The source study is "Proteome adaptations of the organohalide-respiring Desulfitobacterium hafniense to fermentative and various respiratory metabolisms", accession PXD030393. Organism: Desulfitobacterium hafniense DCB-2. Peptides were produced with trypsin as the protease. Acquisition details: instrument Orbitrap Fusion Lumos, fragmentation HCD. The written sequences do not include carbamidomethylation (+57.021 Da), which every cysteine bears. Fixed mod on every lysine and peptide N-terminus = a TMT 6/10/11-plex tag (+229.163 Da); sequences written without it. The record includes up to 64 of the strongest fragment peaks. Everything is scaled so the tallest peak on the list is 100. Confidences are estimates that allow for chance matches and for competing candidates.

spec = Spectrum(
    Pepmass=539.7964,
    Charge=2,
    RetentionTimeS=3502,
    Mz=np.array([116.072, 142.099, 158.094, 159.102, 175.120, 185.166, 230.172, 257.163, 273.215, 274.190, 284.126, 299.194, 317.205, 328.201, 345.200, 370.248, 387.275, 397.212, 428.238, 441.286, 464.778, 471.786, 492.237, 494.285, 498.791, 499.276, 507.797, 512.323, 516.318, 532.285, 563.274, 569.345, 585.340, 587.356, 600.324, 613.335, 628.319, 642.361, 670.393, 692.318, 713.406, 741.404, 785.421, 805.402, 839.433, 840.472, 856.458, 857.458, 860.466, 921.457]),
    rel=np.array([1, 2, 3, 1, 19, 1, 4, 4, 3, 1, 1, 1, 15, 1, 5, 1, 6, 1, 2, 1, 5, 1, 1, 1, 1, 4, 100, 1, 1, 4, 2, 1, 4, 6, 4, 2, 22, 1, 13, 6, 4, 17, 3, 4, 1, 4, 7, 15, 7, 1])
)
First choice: DM[+15.9949]AELVR
Estimated confidence: 99%
PTMs: oxidation on M2
Formula: C42[13C]4H80N11[15N]O15S
Theoretical neutral mass: 1077.5691 Da
Precursor mass error: +8.4 ppm
Cleavages seen: 6 of 6
Neutral mass: 1077.578 Da
Order not shown by the fragments: none
Annotated peaks: {"y1-NH3": 158.094, "y1": 175.120, "tag ion": 230.172, "y2-NH3": 257.163, "y2": 274.190, "a1": 317.205, "b1": 345.200, "y3-NH3": 370.248, "y3": 387.275, "b2-CH4SO": 428.238, "b2": 492.237, "b3-CH4SO": 499.276, "precursor-CH4SO²⁺": 507.797, "y4": 516.318, "b3": 563.274, "y5-H2O": 569.345, "y5": 587.356, "b4-CH4SO": 628.319, "y6-CH4SO": 670.393, "b4": 692.318, "b5-CH4SO": 741.404, "b5": 805.402, "b6-CH4SO": 840.472}